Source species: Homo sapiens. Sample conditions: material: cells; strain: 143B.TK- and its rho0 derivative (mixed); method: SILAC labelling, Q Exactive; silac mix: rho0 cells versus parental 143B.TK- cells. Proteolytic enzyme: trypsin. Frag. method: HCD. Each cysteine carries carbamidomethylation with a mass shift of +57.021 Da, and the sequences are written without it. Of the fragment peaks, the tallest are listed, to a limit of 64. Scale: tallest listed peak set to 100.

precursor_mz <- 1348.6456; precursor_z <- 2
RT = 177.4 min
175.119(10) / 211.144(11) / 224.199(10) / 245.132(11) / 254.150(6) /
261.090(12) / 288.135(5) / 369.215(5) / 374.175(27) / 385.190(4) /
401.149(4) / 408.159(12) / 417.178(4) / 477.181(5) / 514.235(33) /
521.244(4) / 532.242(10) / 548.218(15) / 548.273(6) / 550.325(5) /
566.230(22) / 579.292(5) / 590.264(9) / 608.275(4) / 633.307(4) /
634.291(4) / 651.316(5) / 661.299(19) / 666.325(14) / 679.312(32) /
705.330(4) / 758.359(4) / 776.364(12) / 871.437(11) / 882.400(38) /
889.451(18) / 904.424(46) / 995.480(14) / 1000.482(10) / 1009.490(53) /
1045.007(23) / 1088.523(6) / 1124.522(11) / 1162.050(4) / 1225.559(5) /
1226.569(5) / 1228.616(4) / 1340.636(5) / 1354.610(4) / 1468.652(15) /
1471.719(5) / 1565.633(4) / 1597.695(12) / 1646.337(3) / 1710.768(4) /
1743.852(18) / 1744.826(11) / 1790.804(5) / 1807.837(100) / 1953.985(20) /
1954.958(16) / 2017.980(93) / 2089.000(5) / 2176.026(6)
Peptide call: IMEFSAPLPLENETEISESGM[+15.9949]TVR
Probability: 99%
Modifications: oxidation on M21
Elemental formula: C115H186N28O42S2
Neutral mass: 2695.277 Da
Stretches of unproven order: I1-M2, S17-E18, G20-V23
Peak identities: 175.119 -> y1, 579.292 -> y5, 666.325 -> y6, 882.400 -> y8, 995.480 -> y9, 1124.522 -> y10, 1225.559 -> y11, 1354.610 -> y12, 1468.652 -> y13, 1597.695 -> y14, 1710.768 -> y15, 1807.837 -> y16, 904.424 -> y16^2, 2017.980 -> y18, 1009.490 -> y18^2, 2089.000 -> y19, 1045.007 -> y19^2, 2176.026 -> y20, 1088.523 -> y20^2, 1162.050 -> y21^2, 1226.569 -> y22^2, 245.132 -> b2, 374.175 -> b3, 521.244 -> b4, 608.275 -> b5, 679.312 -> b6, 776.364 -> b7, 889.451 -> b8, 1228.616 -> b11, 1471.719 -> b13, 1790.804 -> y16-NH3, 1953.985 -> y18-CH4SO, 1000.482 -> y18-H2O^2, 590.264 -> b5-H2O, 661.299 -> b6-H2O, 758.359 -> b7-H2O, 871.437 -> b8-H2O, 651.316 -> a6, 211.144 -> int. PL, 261.090 -> int. ME, 369.215 -> int. SAPL, 408.159 -> int. MEF, 550.325 -> int. PLPLE